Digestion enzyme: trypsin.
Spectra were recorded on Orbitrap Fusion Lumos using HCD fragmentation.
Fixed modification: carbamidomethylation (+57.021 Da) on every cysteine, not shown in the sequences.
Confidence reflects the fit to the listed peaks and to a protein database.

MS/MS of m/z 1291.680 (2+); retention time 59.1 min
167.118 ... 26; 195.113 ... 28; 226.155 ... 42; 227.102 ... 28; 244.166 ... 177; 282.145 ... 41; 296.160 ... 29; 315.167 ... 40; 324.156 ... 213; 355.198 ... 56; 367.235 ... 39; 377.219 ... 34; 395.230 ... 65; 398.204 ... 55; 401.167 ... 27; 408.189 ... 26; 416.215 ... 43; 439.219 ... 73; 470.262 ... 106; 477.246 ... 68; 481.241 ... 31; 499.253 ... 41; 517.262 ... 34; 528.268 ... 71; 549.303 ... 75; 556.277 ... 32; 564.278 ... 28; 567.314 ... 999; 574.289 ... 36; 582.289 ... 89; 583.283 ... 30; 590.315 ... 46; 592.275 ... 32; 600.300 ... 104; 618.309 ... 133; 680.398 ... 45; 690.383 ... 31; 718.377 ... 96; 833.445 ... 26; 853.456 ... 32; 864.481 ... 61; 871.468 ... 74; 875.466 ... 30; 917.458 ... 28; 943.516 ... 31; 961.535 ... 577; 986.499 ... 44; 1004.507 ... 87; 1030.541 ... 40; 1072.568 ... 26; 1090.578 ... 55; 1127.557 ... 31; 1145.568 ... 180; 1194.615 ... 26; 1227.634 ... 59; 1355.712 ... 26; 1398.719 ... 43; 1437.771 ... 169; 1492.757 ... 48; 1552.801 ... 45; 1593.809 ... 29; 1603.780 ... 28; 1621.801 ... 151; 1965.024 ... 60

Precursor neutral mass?
Neutral mass = 2 × (m/z − 1.00728) = 2581.345 Da.

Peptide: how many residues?
24 residues.

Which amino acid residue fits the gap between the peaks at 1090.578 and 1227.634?
Subtraction gives 137.056, which matches the residue mass of histidine (H) (137.059).

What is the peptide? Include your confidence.
KADTTTPTTIDPIHEPPSLPPEPK
Estimated probability: 99%

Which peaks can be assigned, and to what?
y2 = 244.166; y4 = 470.262; y5 = 567.314; y6 = 680.398; y8 = 864.481; y9 = 961.535; y10 = 1090.578; y11 = 1227.634; y13 = 1437.771; y14 = 1552.801; y15 2+ = 833.445; y18 = 1965.024; b3 = 315.167; b4 = 416.215; b5 = 517.262; b6 = 618.309; b9 = 917.458; b10 = 1030.541; b11 = 1145.568; b13 = 1355.712; b14 = 1492.757; b15 = 1621.801; y2-H2O = 226.155; y3-H2O = 355.198; y5-H2O = 549.303; y9-H2O = 943.516; y10-H2O = 1072.568; b4-H2O = 398.204; b5-H2O = 499.253; b6-H2O = 600.300; b11-H2O = 1127.557; a6 = 590.315; a15 = 1593.809; internal PP-CO = 167.118; internal PP = 195.113; internal EP = 227.102; internal PPS = 282.145; internal EPP = 324.156; internal PPSL = 395.230; internal PIHE = 477.246; internal PTTID = 528.268

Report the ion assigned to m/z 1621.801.
For m/z 1621.801, the assignment is b15: the first 15 residues (KADTTTPTTIDPIHE), charge 1+.

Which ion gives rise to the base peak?
Identity of m/z 567.314: y5 - the last 5 residues (PPEPK), charge 1+.

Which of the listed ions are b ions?
b3, b4, b5, b6, b9, b10, b11, b13, b14 and b15.

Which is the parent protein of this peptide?
Bromodomain-containing protein 4 (BRD4, O60885), residues 291 to 314.